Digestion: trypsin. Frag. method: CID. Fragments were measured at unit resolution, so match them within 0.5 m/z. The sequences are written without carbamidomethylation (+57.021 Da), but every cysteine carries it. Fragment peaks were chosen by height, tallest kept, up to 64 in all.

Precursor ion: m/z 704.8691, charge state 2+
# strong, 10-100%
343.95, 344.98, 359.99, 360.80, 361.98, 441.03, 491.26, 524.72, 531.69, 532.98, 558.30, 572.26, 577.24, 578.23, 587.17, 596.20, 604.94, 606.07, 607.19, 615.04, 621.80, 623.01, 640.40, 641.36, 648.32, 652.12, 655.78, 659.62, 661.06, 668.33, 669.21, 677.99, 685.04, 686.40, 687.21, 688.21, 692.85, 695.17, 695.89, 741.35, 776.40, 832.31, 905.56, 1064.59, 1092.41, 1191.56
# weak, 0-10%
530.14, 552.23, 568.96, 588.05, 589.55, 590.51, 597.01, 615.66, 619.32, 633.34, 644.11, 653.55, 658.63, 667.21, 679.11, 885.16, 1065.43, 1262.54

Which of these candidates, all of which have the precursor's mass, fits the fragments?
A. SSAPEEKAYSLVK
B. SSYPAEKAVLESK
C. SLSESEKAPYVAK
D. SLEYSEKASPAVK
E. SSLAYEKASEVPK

Which one? C, SLSESEKAPYVAK.

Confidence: very high
Fragment assignments:
- y5, 577.24
- y11^2, 604.94
- b6, 633.34
- y6, 648.32
- precursor-H2O^2, 695.89
- y7, 776.40
- b8, 832.31
- y8, 905.56
- b10, 1092.41
- b11, 1191.56
- b12, 1262.54